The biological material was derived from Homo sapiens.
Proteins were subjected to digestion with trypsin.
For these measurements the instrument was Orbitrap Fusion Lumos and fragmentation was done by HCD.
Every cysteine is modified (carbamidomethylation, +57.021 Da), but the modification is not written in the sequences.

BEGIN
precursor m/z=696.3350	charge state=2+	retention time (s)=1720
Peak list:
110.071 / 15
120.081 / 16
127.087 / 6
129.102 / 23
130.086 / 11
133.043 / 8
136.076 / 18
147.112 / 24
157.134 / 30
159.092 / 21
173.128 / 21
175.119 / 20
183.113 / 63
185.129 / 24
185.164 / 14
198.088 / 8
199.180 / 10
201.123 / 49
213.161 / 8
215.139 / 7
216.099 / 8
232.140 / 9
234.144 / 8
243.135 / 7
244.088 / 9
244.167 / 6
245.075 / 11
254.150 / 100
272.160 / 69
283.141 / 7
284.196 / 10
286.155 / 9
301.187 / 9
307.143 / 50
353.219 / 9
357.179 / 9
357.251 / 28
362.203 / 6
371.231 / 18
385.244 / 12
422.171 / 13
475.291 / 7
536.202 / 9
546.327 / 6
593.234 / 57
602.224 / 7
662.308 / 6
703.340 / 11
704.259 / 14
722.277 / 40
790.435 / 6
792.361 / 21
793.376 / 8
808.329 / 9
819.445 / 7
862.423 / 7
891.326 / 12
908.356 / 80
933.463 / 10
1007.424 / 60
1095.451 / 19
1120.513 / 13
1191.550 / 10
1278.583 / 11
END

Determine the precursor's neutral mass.
Taking the proton mass 1.00728 off the m/z and then multiplying by 2 gives 1390.655 Da.

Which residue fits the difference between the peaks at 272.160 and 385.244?
The gap amounts to 113.084; the matching residue is leucine or isoleucine (L/I) at residue mass 113.084.

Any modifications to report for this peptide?
None.

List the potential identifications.
  ISAIVWEGNDCK 0.99

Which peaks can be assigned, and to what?
m/z 147.11: y1
m/z 307.14: y2
m/z 422.17: y3
m/z 593.23: y5
m/z 722.28: y6
m/z 908.36: y7
m/z 1007.42: y8
m/z 1120.51: y9
m/z 1191.55: y10
m/z 1278.58: y11
m/z 201.12: b2
m/z 272.16: b3
m/z 385.24: b4
m/z 129.10: y1-H2O
m/z 130.09: y1-NH3
m/z 704.26: y6-H2O
m/z 891.33: y7-NH3
m/z 183.11: b2-H2O
m/z 254.15: b3-H2O
m/z 173.13: a2
m/z 244.17: a3
m/z 357.25: a4
m/z 157.13: internal AI-CO
m/z 185.13: internal AI
m/z 185.16: internal IV-CO
m/z 213.16: internal IV
m/z 284.20: internal AIV
m/z 286.16: internal VW
m/z 371.23: internal SAIV
m/z 133.04: imm. C(cam)
m/z 159.09: imm. W

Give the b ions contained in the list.
b2, b3 and b4.

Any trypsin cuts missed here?
No missed sites.

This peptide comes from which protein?
Protein PHTF2 (PHTF2, Q8N3S3), residues 462 to 473.

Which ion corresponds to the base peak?
Ion: b3-H2O. m/z: 254.150. Corresponds to the first 3 residues (ISA), charge 1+ after loss of water.